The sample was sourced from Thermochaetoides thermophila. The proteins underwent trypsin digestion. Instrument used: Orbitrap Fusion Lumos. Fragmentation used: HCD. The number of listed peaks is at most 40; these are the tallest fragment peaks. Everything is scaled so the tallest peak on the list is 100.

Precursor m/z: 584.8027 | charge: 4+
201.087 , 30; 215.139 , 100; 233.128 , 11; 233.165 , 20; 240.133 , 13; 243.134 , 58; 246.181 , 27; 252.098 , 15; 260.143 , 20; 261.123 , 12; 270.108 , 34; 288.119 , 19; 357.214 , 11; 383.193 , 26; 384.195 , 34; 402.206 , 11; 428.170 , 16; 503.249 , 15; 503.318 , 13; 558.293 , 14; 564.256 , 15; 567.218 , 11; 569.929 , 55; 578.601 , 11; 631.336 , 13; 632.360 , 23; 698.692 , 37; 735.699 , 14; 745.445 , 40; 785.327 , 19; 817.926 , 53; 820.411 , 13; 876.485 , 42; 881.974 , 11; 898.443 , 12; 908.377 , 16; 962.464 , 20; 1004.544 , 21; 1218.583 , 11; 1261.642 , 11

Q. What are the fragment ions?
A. 246.181 y2; 503.318 y4; 632.360 y5; 745.445 y6; 876.485 y7; 1004.544 y8; 1261.642 y10; 817.926 y13++; 881.974 y14++; 698.692 y17+++; 243.134 b2; 962.464 b8; 357.214 y3-H2O; 558.293 y9-NH3++; 215.139 a2; 201.087 int EA; 233.128 int PY-CO; 260.143 int MK; 261.123 int PY; 503.249 int PYLE

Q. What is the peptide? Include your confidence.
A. IEAEMKPYLEQQMIEKEVK (high)